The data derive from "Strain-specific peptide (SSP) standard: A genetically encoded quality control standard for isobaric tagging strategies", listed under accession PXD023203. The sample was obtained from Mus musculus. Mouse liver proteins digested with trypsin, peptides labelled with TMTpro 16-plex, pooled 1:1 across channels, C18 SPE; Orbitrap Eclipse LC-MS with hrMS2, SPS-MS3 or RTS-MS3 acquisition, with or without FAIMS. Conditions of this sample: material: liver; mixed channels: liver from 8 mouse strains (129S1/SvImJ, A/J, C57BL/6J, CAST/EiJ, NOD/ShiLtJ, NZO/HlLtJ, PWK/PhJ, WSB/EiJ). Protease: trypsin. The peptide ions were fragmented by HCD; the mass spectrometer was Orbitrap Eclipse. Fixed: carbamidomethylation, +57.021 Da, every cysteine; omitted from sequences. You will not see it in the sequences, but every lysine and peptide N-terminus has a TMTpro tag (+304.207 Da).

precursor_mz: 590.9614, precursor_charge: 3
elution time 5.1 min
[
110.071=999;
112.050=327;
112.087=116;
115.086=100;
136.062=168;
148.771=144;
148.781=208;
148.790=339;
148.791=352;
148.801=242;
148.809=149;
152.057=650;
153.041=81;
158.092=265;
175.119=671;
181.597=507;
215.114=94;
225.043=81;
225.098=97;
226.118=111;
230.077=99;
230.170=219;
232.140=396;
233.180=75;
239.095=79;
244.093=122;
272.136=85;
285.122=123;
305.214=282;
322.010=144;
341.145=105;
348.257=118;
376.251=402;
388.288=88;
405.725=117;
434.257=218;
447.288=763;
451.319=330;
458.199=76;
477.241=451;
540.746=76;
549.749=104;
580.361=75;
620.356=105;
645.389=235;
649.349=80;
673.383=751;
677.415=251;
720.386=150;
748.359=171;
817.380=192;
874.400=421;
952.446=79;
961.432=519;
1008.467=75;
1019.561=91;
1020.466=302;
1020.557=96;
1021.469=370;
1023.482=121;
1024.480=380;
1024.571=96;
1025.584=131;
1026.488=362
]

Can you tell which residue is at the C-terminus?
Arginine, written R.

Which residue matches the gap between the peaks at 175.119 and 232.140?
The distance between the peaks is 57.021, which fits the residue mass of glycine (G), 57.021.

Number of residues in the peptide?
The peptide has 15 residues.

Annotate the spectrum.
110.071: immonium H
112.087: immonium R-NH3
158.092: y1-NH3
175.119: y1
215.114: y2-NH3
225.098: int(HS)
226.118: int(PQ)
232.140: y2
244.093: int(QD)
272.136: y3-NH3
305.214: whole tag
341.145: int(PQD)
348.257: a1
376.251: b1
405.725: b5^2+
447.288: b2
477.241: y5
540.746: y11-H2O^2+
549.749: y11^2+
645.389: a4
673.383: b4
817.380: y8
874.400: y9
961.432: y10

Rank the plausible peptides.
AAPEHSGPQDTSGGR 99%

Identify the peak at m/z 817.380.
It is y8 at m/z 817.380: the last 8 residues (PQDTSGGR), charge 1+.

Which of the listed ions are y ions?
y1, y2, y5, y8, y9, y10 and y11.